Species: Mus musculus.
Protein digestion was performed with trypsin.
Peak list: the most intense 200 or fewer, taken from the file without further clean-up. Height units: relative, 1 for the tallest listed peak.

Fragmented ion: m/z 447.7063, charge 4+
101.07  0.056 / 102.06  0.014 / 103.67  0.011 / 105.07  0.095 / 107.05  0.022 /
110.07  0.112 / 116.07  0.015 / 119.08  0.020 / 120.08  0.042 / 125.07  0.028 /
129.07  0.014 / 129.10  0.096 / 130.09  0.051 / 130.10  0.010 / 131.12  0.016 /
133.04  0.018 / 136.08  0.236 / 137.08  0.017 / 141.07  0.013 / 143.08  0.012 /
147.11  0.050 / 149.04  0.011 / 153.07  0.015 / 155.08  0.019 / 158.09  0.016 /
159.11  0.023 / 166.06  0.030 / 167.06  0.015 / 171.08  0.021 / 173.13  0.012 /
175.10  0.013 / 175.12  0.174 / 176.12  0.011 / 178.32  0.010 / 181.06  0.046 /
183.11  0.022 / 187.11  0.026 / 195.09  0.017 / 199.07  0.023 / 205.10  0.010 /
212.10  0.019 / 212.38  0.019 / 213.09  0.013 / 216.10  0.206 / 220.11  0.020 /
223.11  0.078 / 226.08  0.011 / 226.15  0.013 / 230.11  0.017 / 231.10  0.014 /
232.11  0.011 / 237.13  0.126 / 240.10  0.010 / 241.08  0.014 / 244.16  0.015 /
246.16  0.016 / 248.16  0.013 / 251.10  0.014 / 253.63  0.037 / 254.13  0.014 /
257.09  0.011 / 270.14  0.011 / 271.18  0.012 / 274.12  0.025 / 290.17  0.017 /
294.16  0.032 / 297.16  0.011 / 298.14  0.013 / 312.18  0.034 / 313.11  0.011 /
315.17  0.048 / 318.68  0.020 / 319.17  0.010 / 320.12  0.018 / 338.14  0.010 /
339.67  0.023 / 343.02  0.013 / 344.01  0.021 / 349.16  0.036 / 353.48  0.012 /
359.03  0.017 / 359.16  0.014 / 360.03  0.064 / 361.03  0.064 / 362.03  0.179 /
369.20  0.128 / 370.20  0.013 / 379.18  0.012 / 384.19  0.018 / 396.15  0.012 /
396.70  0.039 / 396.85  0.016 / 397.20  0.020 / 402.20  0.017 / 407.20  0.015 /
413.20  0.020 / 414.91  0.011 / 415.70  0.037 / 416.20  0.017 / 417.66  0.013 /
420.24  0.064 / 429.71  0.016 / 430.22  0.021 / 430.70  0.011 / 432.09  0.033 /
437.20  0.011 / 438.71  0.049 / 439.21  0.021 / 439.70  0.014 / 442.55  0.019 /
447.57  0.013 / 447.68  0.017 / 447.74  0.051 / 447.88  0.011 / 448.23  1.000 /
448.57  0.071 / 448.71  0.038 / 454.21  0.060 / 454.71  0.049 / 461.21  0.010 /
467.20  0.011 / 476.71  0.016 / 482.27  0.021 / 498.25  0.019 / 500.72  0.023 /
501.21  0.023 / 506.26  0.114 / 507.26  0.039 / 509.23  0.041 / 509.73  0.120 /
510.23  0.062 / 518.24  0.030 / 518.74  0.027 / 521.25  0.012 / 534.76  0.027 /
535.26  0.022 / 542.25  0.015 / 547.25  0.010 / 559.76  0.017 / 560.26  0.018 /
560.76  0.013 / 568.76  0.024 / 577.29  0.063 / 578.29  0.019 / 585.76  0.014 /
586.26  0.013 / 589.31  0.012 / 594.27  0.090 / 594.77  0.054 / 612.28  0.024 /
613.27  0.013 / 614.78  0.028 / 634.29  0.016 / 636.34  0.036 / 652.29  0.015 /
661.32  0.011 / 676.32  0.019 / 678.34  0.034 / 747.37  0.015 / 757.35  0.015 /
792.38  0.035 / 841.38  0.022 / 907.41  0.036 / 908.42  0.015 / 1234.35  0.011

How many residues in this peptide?
It has 16 residues.

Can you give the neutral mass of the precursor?
The m/z less the proton mass (1.00728), all multiplied by 4, is 1786.796 Da.

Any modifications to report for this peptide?
No reportable modification.

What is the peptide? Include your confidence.
SQVSYSTQDNTAHGHR
Confidence: 99%
Close rivals: none

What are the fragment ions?
mz,ion
101.07,imm. Q
110.07,imm. H
136.08,imm. Y
137.08,imm. Y+i
158.09,y1-NH3
159.11,int VS-CO
175.12,y1
176.12,y1+i
187.11,int VS
195.09,int HG
199.07,b2-NH3
212.10,int TQ-H2O
216.10,b2
223.11,int SY-CO
230.11,int TQ
251.10,int SY
253.63,y4(2+)
254.13,y4(2+)+i
297.16,b3-H2O
298.14,b3-NH3
312.18,y2
315.17,b3
339.67,y6(2+)
369.20,y3
370.20,y3+i
384.19,b4-H2O
396.70,y7(2+)
397.20,y7(2+)+i
402.20,b4
437.20,int VSYS
454.21,y8(2+)
454.71,y8(2+)+i
506.26,y4
507.26,y4+i
509.23,y9-H2O(2+)
509.73,y9-NH3(2+)
510.23,y9-NH3(2+)+i
518.24,y9(2+)
518.74,y9(2+)+i
547.25,b5-H2O
559.76,y10-H2O(2+)
560.26,y10-NH3(2+)
560.76,y10-NH3(2+)+i
568.76,y10(2+)
577.29,y5
612.28,y11(2+)
634.29,b6-H2O
652.29,b6
661.32,y6-NH3
678.34,y6
792.38,y7
907.41,y8

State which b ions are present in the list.
b2, b3, b4 and b6.